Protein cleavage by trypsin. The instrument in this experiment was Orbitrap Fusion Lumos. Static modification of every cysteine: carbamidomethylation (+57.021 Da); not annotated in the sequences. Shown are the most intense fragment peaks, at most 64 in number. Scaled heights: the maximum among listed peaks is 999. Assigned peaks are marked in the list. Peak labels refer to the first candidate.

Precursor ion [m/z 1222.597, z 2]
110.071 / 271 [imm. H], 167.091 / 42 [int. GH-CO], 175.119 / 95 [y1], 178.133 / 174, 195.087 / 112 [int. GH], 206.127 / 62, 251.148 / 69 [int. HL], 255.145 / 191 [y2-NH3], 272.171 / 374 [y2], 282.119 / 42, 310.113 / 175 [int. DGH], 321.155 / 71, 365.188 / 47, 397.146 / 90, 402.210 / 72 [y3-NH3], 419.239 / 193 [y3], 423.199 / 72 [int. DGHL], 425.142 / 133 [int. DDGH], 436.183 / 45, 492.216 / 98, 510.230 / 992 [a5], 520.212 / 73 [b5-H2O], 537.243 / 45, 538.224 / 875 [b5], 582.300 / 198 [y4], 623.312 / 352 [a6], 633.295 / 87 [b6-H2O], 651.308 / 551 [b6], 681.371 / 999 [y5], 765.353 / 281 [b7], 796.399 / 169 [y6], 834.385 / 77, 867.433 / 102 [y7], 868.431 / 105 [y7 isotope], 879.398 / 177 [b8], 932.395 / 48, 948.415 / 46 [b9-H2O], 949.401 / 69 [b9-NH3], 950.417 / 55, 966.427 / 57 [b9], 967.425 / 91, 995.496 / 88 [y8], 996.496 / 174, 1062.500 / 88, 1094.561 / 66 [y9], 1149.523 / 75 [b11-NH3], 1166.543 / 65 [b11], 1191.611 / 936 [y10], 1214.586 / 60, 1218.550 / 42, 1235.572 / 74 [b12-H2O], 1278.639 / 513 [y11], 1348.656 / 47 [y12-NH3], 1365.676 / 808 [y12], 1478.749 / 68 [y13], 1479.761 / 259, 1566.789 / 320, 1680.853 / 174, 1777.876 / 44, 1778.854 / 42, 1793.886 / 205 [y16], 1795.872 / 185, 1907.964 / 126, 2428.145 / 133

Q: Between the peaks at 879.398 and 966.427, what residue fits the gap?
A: The gap equals 87.029 and corresponds to serine (S), which has a residue mass of 87.032.

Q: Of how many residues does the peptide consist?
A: It contains 22 residues.

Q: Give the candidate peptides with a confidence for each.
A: LDDGHLNNSLSSPVQADVYFPR
Confidence: 0.99

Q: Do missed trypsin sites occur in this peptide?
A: No missed cleavages.

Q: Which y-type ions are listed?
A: y1, y2, y3, y4, y5, y6, y7, y8, y9, y10, y11, y12, y13 and y16.

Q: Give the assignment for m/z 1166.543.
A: The identity of the m/z 1166.543 peak is b11: the first 11 residues (LDDGHLNNSLS), charge 1+.

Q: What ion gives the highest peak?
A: Peak at m/z 681.371, assigned y5: the last 5 residues (VYFPR), charge 1+.